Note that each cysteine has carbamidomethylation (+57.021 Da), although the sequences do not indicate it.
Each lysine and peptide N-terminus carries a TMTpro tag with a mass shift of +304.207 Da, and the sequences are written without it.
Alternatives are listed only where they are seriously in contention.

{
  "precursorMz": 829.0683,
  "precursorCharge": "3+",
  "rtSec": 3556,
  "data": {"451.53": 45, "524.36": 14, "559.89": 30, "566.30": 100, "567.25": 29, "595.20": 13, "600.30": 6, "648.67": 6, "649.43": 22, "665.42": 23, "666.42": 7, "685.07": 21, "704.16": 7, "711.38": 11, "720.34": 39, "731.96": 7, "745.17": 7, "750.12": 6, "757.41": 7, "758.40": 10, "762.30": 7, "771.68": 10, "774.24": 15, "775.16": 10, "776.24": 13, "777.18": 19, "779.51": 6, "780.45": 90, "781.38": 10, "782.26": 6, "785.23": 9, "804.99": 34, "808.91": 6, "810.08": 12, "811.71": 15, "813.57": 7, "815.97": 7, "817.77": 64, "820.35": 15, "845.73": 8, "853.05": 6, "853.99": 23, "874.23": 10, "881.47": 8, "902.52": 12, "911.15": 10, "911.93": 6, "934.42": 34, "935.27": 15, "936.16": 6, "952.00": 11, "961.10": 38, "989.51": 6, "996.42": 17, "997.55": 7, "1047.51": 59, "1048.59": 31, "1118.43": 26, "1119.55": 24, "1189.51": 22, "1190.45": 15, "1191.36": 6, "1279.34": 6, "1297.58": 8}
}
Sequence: GSY[+79.9663]EIIAANGEDTDVDK
Conf.: probable
PTMs: phosphorylation on Y3
Calculated mass: 2484.1918 Da
Error: -3.5 ppm
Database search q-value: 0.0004
Protein's organism: Mus musculus
Observed mass: 2484.183 Da
Order not fixed by the main ion series: G1-I5, N9-E11, D16-K17
Ions assigned: 524.36 = b6(2+), 559.89 = b7(2+), 566.30 = y2, 567.25 = y2 isotope, 595.20 = b8(2+), 648.67 = y9(2+), 665.42 = y3, 666.42 = y3 isotope, 720.34 = y11(2+), 776.24 = y12(2+), 780.45 = y4, 781.38 = y4 isotope, 881.47 = y5, 911.15 = b14(2+), 934.42 = b5, 935.27 = b5 isotope, 996.42 = y6, 997.55 = y6 isotope, 1047.51 = b6, 1048.59 = b6 isotope, 1118.43 = b7, 1119.55 = b7 isotope, 1189.51 = b8, 1190.45 = b8 isotope

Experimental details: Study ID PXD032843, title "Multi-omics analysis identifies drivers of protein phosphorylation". Material from Mus musculus was analysed. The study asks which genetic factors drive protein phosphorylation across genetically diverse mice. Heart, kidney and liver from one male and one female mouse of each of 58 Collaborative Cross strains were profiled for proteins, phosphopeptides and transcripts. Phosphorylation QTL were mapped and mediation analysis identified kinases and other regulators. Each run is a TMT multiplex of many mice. Conditions of this sample: strain: Collaborative Cross strains (mixed in multiplex); material: kidney; treatment: fasted 6 hours; extract: Fe-NTA phosphopeptide enrichment; multiplexed samples: male and female mice of 58 Collaborative Cross strains plus pooled reference. Enzymatic digestion was performed using trypsin. Acquired with CID fragmentation. Fragment masses are of low resolution, good to about 0.5 m/z.